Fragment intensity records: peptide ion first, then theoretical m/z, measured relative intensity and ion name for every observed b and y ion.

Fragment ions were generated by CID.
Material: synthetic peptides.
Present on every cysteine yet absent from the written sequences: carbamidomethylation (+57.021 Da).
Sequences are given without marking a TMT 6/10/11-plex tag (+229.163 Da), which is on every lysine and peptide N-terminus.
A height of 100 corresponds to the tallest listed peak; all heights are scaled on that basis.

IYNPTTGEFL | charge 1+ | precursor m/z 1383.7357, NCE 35
506.32(14) b2; 566.28(1) y5; 620.36(55) b3; 717.41(6) b4; 764.38(17) y7; 818.46(20) b5;
878.43(3) y8; 919.51(26) b6; 976.53(17) b7; 1041.49(3) y9; 1105.57(100) b8; 1252.64(76) b9

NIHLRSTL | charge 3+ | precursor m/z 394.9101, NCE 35
132.10(7) y1; 233.15(2) y2; 297.68(54) b3++; 344.21(18) b1; 354.22(11) b4++; 363.72(40) y6++;
420.26(4) y7++; 432.27(7) b5++; 457.30(88) b2; 476.28(37) y4; 526.31(51) b7++; 589.37(100) y5;
594.36(7) b3; 726.43(5) y6

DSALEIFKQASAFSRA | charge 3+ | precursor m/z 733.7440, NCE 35
333.19(4) y3; 345.20(25) b1; 432.23(12) b2; 480.26(8) y4; 503.27(25) b3; 551.29(12) y5;
597.84(21) y9++; 616.35(29) b4; 638.33(21) y6; 671.38(46) y10++; 681.91(83) b8++; 709.36(29) y7;
745.39(88) b5; 781.45(50) b10++; 792.44(25) y12++; 824.97(42) b11++; 837.42(33) y8; 848.98(21) y13++;
858.48(29) b6; 860.49(42) b12++; 884.50(17) y14++; 928.02(100) y15++; 934.02(38) b13++; 977.54(33) b14++;
1005.55(17) b7; 1194.68(8) y9

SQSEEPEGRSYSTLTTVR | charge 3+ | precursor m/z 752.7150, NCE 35
317.20(4) b1; 375.24(2) y3; 445.26(6) b2; 476.28(4) y4; 514.27(2) y9++; 532.29(7) b3;
589.37(5) y5; 592.33(2) y10++; 615.30(11) b9++; 620.84(80) y11++; 658.82(2) b10++; 661.34(45) b4;
685.36(2) y12++; 690.41(9) y6; 733.88(68) y13++; 740.35(3) b11++; 777.45(13) y7; 783.87(4) b12++;
790.38(100) b5; 798.40(35) y14++; 834.39(13) b13++; 862.93(2) y15++; 887.43(2) b6; 890.93(15) b14++;
906.44(12) y16++; 940.51(10) y8; 941.46(18) b15++; 970.47(10) y17++; 991.98(9) b16++; 1016.47(41) b7;
1027.54(25) y9; 1041.51(18) b17++; 1073.49(2) b8

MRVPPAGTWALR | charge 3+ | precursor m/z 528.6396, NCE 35
175.12(18) y1; 259.16(54) b2++; 273.16(1) y4++; 288.20(5) y2; 308.69(9) b3++; 323.69(1) y5++;
357.22(6) b4++; 359.24(8) y3; 361.21(9) b1; 405.75(9) b5++; 436.24(13) y8++; 441.27(9) b6++;
469.78(7) b7++; 484.77(47) y9++; 517.31(16) b2; 520.30(16) b8++; 545.32(11) y4; 612.35(3) y11++;
613.34(56) b9++; 616.38(7) b3; 646.37(9) y5; 648.86(100) b10++; 703.39(23) y6; 705.40(78) b11++;
713.43(49) b4; 774.43(19) y7; 871.48(27) y8; 968.53(26) y9; 1039.59(3) b8; 1067.60(3) y10;
1296.71(3) b10

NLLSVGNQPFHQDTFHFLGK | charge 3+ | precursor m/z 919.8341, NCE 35
344.21(13) b1; 376.28(13) y1; 415.76(2) y5++; 433.30(33) y2; 457.30(22) b2; 489.29(1) y6++;
539.82(3) y7++; 546.38(42) y3; 570.38(31) b3; 597.33(2) y8++; 657.41(26) b4; 661.36(3) y9++;
693.45(60) y4; 718.90(11) b11++; 729.89(32) y10++; 756.48(20) b5; 782.93(27) b12++; 803.42(3) y11++;
813.50(12) b6; 830.51(58) y5; 840.44(34) b13++; 851.95(100) y12++; 890.96(14) b14++; 927.55(13) b7;
964.50(22) b15++; 973.00(6) y14++; 977.58(24) y6; 1001.51(28) y15++; 1033.03(49) b16++; 1051.04(7) y16++;
1055.60(57) b8; 1078.62(38) y7; 1094.56(33) y17++; 1106.56(34) b17++; 1151.10(21) y18++; 1152.66(3) b9;
1163.10(25) b18++; 1191.61(10) b19++; 1193.65(33) y8; 1207.64(9) y19++; 1299.73(24) b10; 1321.71(15) y9;
1436.78(6) b11; 1458.77(8) y10; 1564.84(2) b12; 1605.84(2) y11; 1679.87(4) b13; 1702.89(5) y12;
1927.99(1) b15

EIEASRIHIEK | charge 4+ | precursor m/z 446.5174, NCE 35
309.70(6) y3++; 359.21(5) b1; 376.28(23) y1; 378.23(2) y4++; 389.22(9) b8+++; 394.91(20) y8+++;
426.92(6) b9+++; 437.92(4) y9+++; 458.26(3) b6++; 469.93(11) b10+++; 472.30(6) b2; 505.32(30) y2;
512.83(2) y6++; 514.80(9) b7++; 556.34(7) y7++; 583.33(100) b8++; 591.86(15) y8++; 601.34(9) b3;
618.40(4) y3; 639.87(4) b9++; 656.38(2) y9++; 712.92(1) y10++

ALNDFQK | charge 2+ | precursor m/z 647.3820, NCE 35
301.21(100) b1; 376.28(99) y1; 414.29(66) b2; 497.28(3) y6++; 504.33(40) y2; 528.33(76) b3;
643.36(49) b4; 651.40(54) y3; 766.43(38) y4; 790.43(26) b5; 880.47(72) y5; 918.49(37) b6;
993.56(63) y6

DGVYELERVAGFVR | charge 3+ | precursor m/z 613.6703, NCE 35
175.12(3) y1; 274.19(2) y2; 345.20(10) b1; 402.22(3) b2; 402.75(33) y7++; 421.26(2) y3;
467.27(2) y8++; 478.28(12) y4; 501.29(19) b3; 523.81(45) y9++; 549.31(24) y5; 588.33(3) y10++;
596.31(17) b8++; 645.85(3) b9++; 648.38(24) y6; 664.35(17) b4; 669.86(3) y11++; 681.37(10) b10++;
709.88(32) b11++; 719.40(3) y12++; 747.91(63) y13++; 783.41(100) b12++; 793.39(50) b5; 804.48(1) y7;
832.95(66) b13++; 906.48(11) b6; 1035.52(11) b7; 1175.65(2) y10

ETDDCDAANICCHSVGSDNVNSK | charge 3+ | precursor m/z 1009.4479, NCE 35
359.21(6) b1; 376.28(8) y1; 460.26(5) b2; 463.31(14) y2; 496.76(3) y7++; 525.27(2) y8++;
575.29(31) b3; 577.35(20) y3; 618.33(1) y10++; 676.42(8) y4; 686.85(19) y11++; 690.31(43) b4;
766.87(9) y12++; 790.46(64) y5; 846.89(16) y13++; 850.35(10) b5; 896.35(55) b13++; 903.43(8) y14++;
905.49(11) y6; 939.87(39) b14++; 960.45(28) y15++; 965.37(65) b6; 989.40(26) b15++; 992.52(30) y7;
995.97(4) y16++; 1017.91(2) b16++; 1031.49(41) y17++; 1036.41(18) b7; 1049.54(100) y8; 1061.43(5) b17++;
1089.00(8) y18++; 1107.45(22) b8; 1118.94(61) b18++; 1148.61(33) y9; 1169.01(19) y19++; 1175.96(11) b19++;
1221.49(32) b9; 1225.50(19) b20++; 1226.53(36) y20++; 1235.64(50) y10; 1282.52(11) b21++; 1284.04(3) y21++;
1326.03(7) b22++; 1334.57(34) b10; 1372.70(11) y11; 1494.60(15) b11; 1532.73(7) y12; 1654.63(9) b12;
1692.76(8) y13; 1791.69(2) b13

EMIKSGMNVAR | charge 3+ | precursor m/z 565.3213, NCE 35
175.12(8) y1; 230.14(11) y4++; 246.16(2) y2; 345.22(2) y3; 359.21(10) b1; 459.27(3) y4;
480.80(16) b4++; 490.25(9) b2; 524.32(6) b5++; 546.31(13) y8++; 552.83(14) b6++; 590.31(2) y5;
602.86(7) y9++; 603.34(13) b3; 618.35(19) b7++; 647.33(6) y6; 668.38(33) y10++; 675.37(100) b8++;
724.90(63) b9++; 734.36(18) y7; 760.42(84) b10++

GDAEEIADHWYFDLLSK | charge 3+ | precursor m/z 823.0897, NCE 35
376.28(12) y1; 402.22(4) b2; 463.31(35) y2; 473.26(2) b3; 576.39(29) y3; 584.28(62) b9++;
602.30(6) b4; 677.32(33) b10++; 689.48(31) y4; 719.39(13) y9++; 731.34(16) b5; 758.85(59) b11++;
776.90(2) y10++; 804.50(23) y5; 832.38(11) b12++; 844.42(8) b6; 868.96(5) y12++; 889.90(100) b13++;
915.46(10) b7; 933.49(7) y13++; 946.44(54) b14++; 951.57(44) y6; 998.01(1) y14++; 1002.98(31) b15++;
1030.49(51) b8; 1033.53(5) y15++; 1046.50(11) b16++; 1114.63(45) y7; 1167.55(12) b9; 1300.71(14) y8

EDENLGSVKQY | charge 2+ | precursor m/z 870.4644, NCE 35
359.21(15) b1; 474.24(66) b2; 603.28(28) b3; 667.40(37) y3; 691.36(1) y10++; 715.90(88) b9++;
717.33(39) b4; 766.47(28) y4; 779.93(100) b10++; 830.41(37) b5; 853.50(22) y5; 887.43(14) b6;
910.52(57) y6; 974.46(19) b7; 1023.60(24) y7; 1073.53(18) b8; 1137.65(34) y8; 1266.69(51) y9;
1381.72(17) y10; 1430.79(3) b9